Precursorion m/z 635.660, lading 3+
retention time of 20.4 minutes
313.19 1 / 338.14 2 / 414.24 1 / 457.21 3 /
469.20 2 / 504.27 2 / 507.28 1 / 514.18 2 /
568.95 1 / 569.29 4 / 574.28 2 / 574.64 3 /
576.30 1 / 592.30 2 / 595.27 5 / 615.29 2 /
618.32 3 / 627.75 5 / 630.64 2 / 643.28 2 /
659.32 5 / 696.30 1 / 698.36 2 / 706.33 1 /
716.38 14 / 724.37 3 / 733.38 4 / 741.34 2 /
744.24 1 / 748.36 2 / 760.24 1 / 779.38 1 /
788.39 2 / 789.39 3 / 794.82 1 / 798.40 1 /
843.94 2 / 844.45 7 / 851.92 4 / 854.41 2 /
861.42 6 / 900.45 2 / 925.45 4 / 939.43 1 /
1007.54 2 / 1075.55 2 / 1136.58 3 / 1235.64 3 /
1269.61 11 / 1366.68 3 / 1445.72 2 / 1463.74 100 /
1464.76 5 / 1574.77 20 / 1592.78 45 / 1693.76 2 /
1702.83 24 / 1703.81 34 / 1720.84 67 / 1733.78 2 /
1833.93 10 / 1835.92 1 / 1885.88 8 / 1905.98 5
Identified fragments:
716.38,y6
844.45,y7
1007.54,y8
504.27,y8²⁺
1136.58,y9
1235.64,y10
618.32,y10²⁺
1366.68,y11
1463.74,y12
1592.78,y13
1720.84,y14
1833.93,y15
313.19,b3
698.36,y6-H2O
1445.72,y12-H2O
1574.77,y13-H2O
788.39,y13-NH3²⁺
1702.83,y14-H2O
1703.81,y14-NH3
851.92,y14-H2O²⁺
1269.61,b11-NH3
Ranked matches: {"ALQEPMVEYKPSFHTK": "confident"}
PTMs: none
Theoretical neutral mass: 1903.9502 Da
Bonds covered: 10 of 15
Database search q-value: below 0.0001
Order not shown by the fragments: P11-K16

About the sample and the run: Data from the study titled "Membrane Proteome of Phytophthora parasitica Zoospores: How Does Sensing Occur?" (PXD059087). This sample is of Phytophthora nicotianae origin. The sample: material: zoospore flagella membrane fraction; time: zoospore stage; medium: V8 liquid medium, then 2% water agar for 7 days, zoospores released in water; extract: membrane-enriched (Mem-PER), SDS-PAGE gel band in-gel tryptic digest. Peptides were produced with trypsin as the protease. Instrument of acquisition: timsTOF Pro.